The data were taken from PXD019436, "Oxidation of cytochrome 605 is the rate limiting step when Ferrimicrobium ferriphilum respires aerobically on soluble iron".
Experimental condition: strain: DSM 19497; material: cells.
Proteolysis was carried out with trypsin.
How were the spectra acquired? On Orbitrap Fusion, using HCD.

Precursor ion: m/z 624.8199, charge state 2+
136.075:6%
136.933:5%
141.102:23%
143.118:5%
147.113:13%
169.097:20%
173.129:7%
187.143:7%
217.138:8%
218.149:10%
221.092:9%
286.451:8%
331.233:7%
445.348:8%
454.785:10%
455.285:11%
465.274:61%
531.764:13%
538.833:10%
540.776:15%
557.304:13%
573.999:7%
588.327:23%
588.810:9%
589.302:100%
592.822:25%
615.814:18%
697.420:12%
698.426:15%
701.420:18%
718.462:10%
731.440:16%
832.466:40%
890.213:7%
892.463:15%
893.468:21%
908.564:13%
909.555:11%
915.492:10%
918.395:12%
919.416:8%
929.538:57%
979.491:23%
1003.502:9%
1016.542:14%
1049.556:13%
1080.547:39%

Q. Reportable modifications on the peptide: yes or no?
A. Yes. To be listed: oxidation on M4.

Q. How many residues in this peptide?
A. It has 11 residues.

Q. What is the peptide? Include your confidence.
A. APTM(ox)MIQELAK
Reliability: 0.98
Runners-up: -

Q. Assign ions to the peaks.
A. y_10^2 (589.302) | y_7 (832.466) | y_9 (1080.547) | precursor-CH4SO^2 (592.822) | a_2 (141.102) | y_8 (979.491) | y_5 (588.327) | b_2 (169.097) | y_6 (701.420) | precursor-H2O^2 (615.814) | y_9^2 (540.776) | y_9-CH4SO (1016.542) | y_10-CH4SO^2 (557.304) | y_1 (147.113) | y_9-H2O^2 (531.764) | b_8 (918.395) | y_8-CH4SO (915.492) | y_2 (218.149) | y_3 (331.233)

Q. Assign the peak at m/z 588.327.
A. The ion observed at m/z 588.327 is y_5. It represents the last 5 residues (QELAK), charge 1+.

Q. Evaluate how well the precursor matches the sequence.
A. m/z calculated: 624.8200. Resulting error: -0.1 ppm.

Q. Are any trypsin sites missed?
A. None.